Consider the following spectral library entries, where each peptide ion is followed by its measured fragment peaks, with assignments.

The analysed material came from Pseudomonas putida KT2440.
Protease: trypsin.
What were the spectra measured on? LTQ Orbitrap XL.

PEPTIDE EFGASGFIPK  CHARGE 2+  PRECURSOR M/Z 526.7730
84.045 2 immonium E-18
84.081 13 immonium K-17
86.097 43 immonium L/I
101.071 5
102.055 8 a1
110.071 2
120.081 35 immonium F
129.102 29 y1-18
136.075 7
143.118 7
147.112 15 y1
171.112 5
186.087 2
226.154 11 y2-18
231.112 32
244.165 100 y2
249.122 41 a2
259.108 24 b2-18
288.132 2
292.128 4 internal SGF
316.128 9 b3-18
357.246 2 y3
387.163 5 b4-18
413.251 12
513.205 2
561.338 5 y5
648.368 24 y6
728.437 2
776.429 21 y8
825.497 2
Match confidence: 99%

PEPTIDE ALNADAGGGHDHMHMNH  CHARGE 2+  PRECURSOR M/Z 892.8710
156.077 64 y1
157.134 8 a2
185.127 17 b2
186.087 15 internal NA
270.120 56 y2
299.170 49 b3
401.160 30 y3
538.216 31 y4
650.760 25 y12^2
719.384 29
728.439 100
800.811 21 y15^2
806.310 31 y6
815.335 35 b16^2
815.828 39
883.867 44 p-18^2
884.357 87 p-17^2
1011.525 8
1057.601 53
1229.478 47 y11
1300.509 21 y12
1384.572 8 b14
1415.514 8 y13
Match confidence: 99%

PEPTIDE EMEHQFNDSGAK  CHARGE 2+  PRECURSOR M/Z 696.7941
110.071 44 immonium H
129.102 44 y1-18
130.086 17 y1-17
147.112 46 y1
218.150 9 y2
233.095 22 a2
275.172 11 y3
362.202 69 y4
502.232 59 y9^2
509.181 17 b4-18
527.192 9 b4
553.814 4
591.270 5 y6
637.240 4 b5-18
655.257 4 b5
679.271 10
687.787 100 p-18^2
738.339 53 y7
849.381 16 y8-17
866.392 31 y8
1003.458 15 y9
Match confidence: 99%

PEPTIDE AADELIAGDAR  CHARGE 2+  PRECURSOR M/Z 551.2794
84.081 14
86.097 85 immonium L/I
101.071 13 internal AG-28
115.086 14 a2
129.066 6 internal AG
129.102 48
136.076 26
143.081 21 b2
175.118 36 y1
183.113 13
197.128 20
200.102 44
245.076 30 internal DE
246.155 82 y2
258.108 17 b3
358.158 6 internal DEL
415.224 50
418.204 16 y4
489.242 80 y5
602.325 100 y6
639.272 20
673.362 6
715.412 21 y7
787.407 29
829.437 14
859.356 20
Match confidence: 99%